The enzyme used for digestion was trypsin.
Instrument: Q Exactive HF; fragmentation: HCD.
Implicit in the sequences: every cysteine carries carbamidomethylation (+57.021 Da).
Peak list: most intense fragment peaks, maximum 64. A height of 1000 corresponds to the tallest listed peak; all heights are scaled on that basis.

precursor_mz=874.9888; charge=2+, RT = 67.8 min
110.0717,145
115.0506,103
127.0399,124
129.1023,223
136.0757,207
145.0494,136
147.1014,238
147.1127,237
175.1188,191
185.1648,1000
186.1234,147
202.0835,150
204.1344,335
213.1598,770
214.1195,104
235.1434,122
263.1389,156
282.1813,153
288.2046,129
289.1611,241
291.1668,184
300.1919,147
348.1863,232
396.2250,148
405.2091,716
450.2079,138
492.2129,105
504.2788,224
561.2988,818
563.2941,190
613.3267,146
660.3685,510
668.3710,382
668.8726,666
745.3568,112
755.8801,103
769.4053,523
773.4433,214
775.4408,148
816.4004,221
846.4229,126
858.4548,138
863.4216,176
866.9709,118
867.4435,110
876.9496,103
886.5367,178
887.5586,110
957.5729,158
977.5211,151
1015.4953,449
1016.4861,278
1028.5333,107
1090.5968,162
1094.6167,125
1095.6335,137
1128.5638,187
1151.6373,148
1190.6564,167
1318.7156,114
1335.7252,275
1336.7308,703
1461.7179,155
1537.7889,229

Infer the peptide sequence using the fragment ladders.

The neutral mass of the precursor (m/z 874.9888, 2+) is 1747.963 Da.

y series | from C-terminus | start H2O + H+ (19.018):
y1 147.1127: +128.0949 = K
y2 204.1344: +57.0217 = G
y3 291.1668: +87.0324 = S
y4 348.1863: +57.0195 = G
y5 405.2091: +57.0228 = G
y6 504.2788: +99.0697 = V
y7 561.2988: +57.0200 = G
y8 660.3685: +99.0697 = V
y9 773.4433: +113.0748 = L/I
y10 886.5367: +113.0934 = L/I
y11 957.5729: +71.0362 = A
y 1335.7252: +378.1523 = a stretch that the mass alone does not identify
Subtracting the last y ion from MH+: 413.25 = a stretch that the mass alone does not identify

Here is the b series, read from the N-terminus and starting from a proton (1.007):
b2 213.1598: +212.1525 = a gap consistent with L/I + V
b3 300.1919: +87.0321 = S

From b 300.1919, y 1335.7252 and the neutral mass: 114.06 = N

From these steps alone: [212.1525 Da]SN[378.1523 Da]ALLVGVGGSGK. Read L as L or I.

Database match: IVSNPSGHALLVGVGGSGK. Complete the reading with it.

IV accounts for the 212.1525 gap (calc. 212.152).
PSGH accounts for the 378.1523 gap (calc. 378.165).
Total: 1747.958 Da calculated, 1747.963 Da from the precursor.

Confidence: 99%
Peak assignments:
  110.0717 immonium H
  115.0506 GG internal
  129.1023 y1-H2O
  147.1127 y1
  185.1648 a2
  186.1234 y2-H2O
  202.0835 SN internal
  204.1344 y2
  213.1598 b2
  214.1195 GVG internal
  282.1813 b3-H2O
  291.1668 y3
  300.1919 b3
  348.1863 y4
  396.2250 b4-H2O
  405.2091 y5
  450.2079 PSGHA internal
  504.2788 y6
  561.2988 y7
  563.2941 PSGHAL internal
  660.3685 y8
  668.3710 y15++
  773.4433 y9
  886.5367 y10
  957.5729 y11
  1318.7156 y15-NH3
  1335.7252 y15